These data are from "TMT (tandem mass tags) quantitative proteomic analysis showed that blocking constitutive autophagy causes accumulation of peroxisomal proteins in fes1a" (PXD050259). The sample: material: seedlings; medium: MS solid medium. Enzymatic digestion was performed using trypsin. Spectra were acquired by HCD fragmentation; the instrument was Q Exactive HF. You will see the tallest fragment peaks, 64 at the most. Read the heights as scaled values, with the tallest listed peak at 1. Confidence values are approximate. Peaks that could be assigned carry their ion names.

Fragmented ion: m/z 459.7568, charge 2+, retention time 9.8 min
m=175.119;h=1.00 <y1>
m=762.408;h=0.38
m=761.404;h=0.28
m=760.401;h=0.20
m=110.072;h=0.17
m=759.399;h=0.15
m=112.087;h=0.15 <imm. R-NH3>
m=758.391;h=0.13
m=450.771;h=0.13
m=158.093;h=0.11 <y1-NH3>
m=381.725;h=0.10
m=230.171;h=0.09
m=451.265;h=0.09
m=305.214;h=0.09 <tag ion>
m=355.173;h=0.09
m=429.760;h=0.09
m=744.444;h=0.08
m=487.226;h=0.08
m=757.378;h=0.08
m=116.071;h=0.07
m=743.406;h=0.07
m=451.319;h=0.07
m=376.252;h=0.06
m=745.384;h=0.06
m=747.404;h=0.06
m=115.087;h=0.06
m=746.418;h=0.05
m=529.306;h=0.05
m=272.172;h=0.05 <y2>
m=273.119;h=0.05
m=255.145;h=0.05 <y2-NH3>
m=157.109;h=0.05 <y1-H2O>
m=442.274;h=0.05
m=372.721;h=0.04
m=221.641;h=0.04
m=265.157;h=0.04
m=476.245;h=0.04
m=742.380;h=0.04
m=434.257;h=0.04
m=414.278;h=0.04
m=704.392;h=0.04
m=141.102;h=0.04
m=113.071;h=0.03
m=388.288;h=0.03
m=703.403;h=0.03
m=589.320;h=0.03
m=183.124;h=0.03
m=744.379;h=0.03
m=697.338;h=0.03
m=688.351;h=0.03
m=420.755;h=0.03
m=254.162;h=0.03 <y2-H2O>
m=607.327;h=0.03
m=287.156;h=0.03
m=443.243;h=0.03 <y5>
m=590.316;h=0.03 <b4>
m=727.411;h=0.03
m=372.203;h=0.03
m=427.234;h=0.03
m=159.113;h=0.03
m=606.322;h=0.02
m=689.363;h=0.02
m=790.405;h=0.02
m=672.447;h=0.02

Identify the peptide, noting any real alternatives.
  (tmtpro)-NGGGGPR 0.98